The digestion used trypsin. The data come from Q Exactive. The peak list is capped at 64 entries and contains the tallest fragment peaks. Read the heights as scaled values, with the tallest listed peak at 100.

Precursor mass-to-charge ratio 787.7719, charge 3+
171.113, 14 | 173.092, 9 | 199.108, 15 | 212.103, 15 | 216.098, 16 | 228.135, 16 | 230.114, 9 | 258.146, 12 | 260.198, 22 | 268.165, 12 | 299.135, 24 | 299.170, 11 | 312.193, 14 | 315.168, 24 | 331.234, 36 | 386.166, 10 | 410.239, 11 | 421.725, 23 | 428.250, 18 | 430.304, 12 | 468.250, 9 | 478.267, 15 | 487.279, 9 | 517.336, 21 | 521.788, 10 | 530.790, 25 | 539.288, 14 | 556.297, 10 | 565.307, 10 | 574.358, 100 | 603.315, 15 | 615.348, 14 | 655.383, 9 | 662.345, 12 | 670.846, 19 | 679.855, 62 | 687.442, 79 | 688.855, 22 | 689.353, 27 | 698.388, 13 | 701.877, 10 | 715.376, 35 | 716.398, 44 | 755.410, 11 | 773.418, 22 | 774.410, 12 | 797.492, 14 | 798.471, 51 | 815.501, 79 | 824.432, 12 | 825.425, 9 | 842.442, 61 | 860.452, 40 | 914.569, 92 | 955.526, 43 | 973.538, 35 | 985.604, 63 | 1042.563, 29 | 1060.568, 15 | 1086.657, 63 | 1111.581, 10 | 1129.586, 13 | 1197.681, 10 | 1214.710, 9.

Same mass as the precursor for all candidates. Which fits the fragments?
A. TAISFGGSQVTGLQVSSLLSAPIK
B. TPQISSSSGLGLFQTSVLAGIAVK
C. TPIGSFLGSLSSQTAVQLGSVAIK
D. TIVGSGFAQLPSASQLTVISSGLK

C
Ion types: b and y; matched: 2 for A, 3 for B, 19 for C and 2 for D.

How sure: 0.95
Close rivals: PTIGSFLGSLSSQTAVQLGSVAIK (prob. 0.05)
Fragment ions under the best match:
- 260.198: y2
- 331.234: y3
- 430.304: y4
- 517.336: y5
- 574.358: y6
- 687.442: y7
- 815.501: y8
- 914.569: y9
- 985.604: y10
- 1086.657: y11
- 1214.710: y12
- 199.108: b2
- 312.193: b3
- 603.315: b6
- 716.398: b7
- 773.418: b8
- 860.452: b9
- 973.538: b10
- 1060.568: b11
- 797.492: y8-18
- 798.471: y8-17
- 1197.681: y12-17
- 698.388: b7-18
- 755.410: b8-18
- 842.442: b9-18
- 955.526: b10-18
- 1042.563: b11-18
- 1129.586: b12-18
- 171.113: a2
- 173.092: int. TA
- 212.103: int. QT-18
- 216.098: int. SQ
- 228.135: int. VQ
- 230.114: int. QT
- 258.146: int. IGS
- 268.165: int. PIG
- 299.170: int. AVQ
- 315.168: int. GSVA
- 615.348: int. PIGSFL